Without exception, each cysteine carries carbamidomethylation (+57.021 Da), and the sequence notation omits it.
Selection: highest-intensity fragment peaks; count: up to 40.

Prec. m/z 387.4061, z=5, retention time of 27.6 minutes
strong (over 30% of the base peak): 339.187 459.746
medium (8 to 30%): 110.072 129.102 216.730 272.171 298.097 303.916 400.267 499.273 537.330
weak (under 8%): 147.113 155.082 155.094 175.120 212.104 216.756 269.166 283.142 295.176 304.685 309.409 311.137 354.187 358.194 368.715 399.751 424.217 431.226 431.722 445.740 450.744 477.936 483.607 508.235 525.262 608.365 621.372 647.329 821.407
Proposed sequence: HCPLKAPGGPE(-18.01)AGAAHKPR 0.85
Modifications: dehydration on E11
Formula: C84H133N29O22S
Backbone bonds with an ion: 12 of 18
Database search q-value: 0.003
Precursor neutral mass: 1931.994 Da
Order not fixed by the main ion series: H1-C2, P3-L4, K5-A6, P7-G8, E11-A12, G13-A14
Assignments: 459.75 y9 2+, 339.19 y10 3+, 110.07 imm. H, 298.10 b2, 272.17 y2, 499.27 y10-H2O 2+, 400.27 y3, 537.33 y4, 354.19 b6 2+, 269.17 y4 2+, 155.08 PG internal, 431.23 b8 2+, 311.14 E(-18.01)AGA internal, 175.12 y1, 608.37 y5, 368.72 y7 2+, 450.74 y9-H2O 2+, 304.69 y5 2+, 283.14 APGG internal, 508.24 b4, 212.10 PGG internal, 358.19 y11 3+

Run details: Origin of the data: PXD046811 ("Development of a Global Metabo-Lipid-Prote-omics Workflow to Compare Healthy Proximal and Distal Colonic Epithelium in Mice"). The sample was prepared from Mus musculus. Proteins were cut into peptides with trypsin. Data were collected with HCD fragmentation on Q Exactive HF-X.